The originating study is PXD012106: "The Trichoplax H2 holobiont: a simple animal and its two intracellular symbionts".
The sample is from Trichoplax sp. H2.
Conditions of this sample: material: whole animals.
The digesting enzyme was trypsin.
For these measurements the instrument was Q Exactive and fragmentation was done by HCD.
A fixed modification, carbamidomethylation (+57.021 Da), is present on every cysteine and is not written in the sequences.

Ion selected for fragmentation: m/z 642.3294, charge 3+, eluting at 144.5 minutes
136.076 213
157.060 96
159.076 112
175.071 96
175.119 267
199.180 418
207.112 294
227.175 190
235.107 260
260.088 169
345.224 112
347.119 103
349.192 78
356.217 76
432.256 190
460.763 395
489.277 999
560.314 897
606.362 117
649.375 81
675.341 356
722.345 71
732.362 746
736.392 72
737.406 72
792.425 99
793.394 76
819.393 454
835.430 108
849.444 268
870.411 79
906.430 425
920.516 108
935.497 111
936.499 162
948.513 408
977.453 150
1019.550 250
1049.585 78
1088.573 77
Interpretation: LLELHGEGVASSGDAGSAVR
P(correct): 99%
Modifications: none | Formula: C80H133N25O30 | Theoretical neutral mass: 1923.9650 Da | Explained intensity: 75% | Cleavages seen: 15 of 19 | Source protein: Small ribosomal subunit protein eS1 (TRIADDRAFT_36460, B3S6Y0) | Observed mass: 1923.966 Da
Ion assignments: int(SS-H2O) = 157.060, int(AS) = 159.076, int(SS) = 175.071, y(1) = 175.119, a(2) = 199.180, b(2) = 227.175, int(SGD) = 260.088, y(3) = 345.224, int(SSGD) = 347.119, b(3) = 356.217, y(4) = 432.256, y(5) = 489.277, y(6) = 560.314, b(5) = 606.362, y(7) = 675.341, y(8) = 732.362, b(7) = 792.425, y(9) = 819.393, b(8) = 849.444, y(10) = 906.430, a(9) = 920.516, b(9) = 948.513, b(10) = 1019.550, b(11)-H2O = 1088.573